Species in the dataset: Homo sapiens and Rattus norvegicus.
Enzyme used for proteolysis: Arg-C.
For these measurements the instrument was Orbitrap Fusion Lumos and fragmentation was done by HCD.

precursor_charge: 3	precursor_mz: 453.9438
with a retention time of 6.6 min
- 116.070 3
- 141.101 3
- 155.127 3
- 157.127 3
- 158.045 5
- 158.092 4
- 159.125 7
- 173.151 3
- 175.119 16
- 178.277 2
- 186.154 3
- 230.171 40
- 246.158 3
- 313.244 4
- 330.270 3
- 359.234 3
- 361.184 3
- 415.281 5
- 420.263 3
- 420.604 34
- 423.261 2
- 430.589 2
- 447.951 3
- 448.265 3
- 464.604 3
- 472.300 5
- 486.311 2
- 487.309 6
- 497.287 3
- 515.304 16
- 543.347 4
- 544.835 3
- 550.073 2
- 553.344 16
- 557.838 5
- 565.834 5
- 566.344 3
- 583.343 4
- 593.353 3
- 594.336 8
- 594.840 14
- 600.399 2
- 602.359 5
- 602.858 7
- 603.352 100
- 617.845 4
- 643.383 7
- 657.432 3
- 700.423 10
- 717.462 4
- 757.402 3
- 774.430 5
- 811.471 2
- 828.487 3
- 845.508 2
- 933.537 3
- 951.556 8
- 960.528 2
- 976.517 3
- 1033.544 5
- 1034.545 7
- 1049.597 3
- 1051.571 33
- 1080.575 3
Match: [TMT6plex]-GK[Succinyl]QGGK[TMT6plex]AR (leaning, 80%)
Fragment ions:
158.092 y1-NH3
175.119 y1
230.171 cleaved tag
246.158 y2
359.234 y5^2
423.261 y6^2
448.265 p-NH3^3
487.309 a2
497.287 b2-H2O
515.304 b2
557.838 b6^2
593.353 b7^2
700.423 y5-NH3
717.462 y5
757.402 b5
828.487 y6-NH3
845.508 y6